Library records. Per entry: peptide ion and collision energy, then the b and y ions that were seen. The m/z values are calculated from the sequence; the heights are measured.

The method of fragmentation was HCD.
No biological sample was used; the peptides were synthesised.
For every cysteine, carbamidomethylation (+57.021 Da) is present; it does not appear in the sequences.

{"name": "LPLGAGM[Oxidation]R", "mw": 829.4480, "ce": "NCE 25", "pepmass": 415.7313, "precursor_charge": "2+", "ms2": [[211.144, 20, "b2"], [310.663, 3, "y6²⁺"], [324.228, 3, "b3"], [359.189, 100, "y7²⁺"], [379.176, 3, "y3"], [381.250, 1, "b4"], [450.213, 4, "y4"], [507.234, 34, "y5"], [620.318, 29, "y6"], [717.371, 11, "y7"]]}

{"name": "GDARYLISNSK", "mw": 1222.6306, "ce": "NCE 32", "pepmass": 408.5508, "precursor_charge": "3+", "ms2": [[147.113, 17, "y1"], [173.056, 10, "b2"], [200.601, 1, "b4²⁺"], [234.145, 43, "y2"], [244.093, 2, "b3"], [274.656, 2, "y5²⁺"], [338.674, 2, "b6²⁺"], [348.188, 18, "y3"], [400.194, 33, "b4"], [435.220, 100, "y4"], [490.780, 3, "y8²⁺"], [526.298, 26, "y9²⁺"], [548.304, 44, "y5"], [563.257, 26, "b5"], [583.812, 2, "y10²⁺"], [661.388, 4, "y6"], [676.341, 36, "b6"], [789.425, 1, "b7"]]}

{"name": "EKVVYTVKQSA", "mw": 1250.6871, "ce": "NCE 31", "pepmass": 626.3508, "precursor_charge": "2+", "ms2": [[177.087, 21, "y2"], [258.145, 42, "b2"], [305.146, 15, "y3"], [357.213, 100, "b3"], [433.241, 52, "y4"], [456.282, 24, "b4"], [532.309, 24, "y5"], [561.830, 18, "y10²⁺"], [619.345, 13, "b5"], [633.357, 66, "y6"], [796.420, 84, "y7"], [819.461, 10, "b7"], [895.488, 69, "y8"], [947.556, 13, "b8"], [994.557, 40, "y9"]]}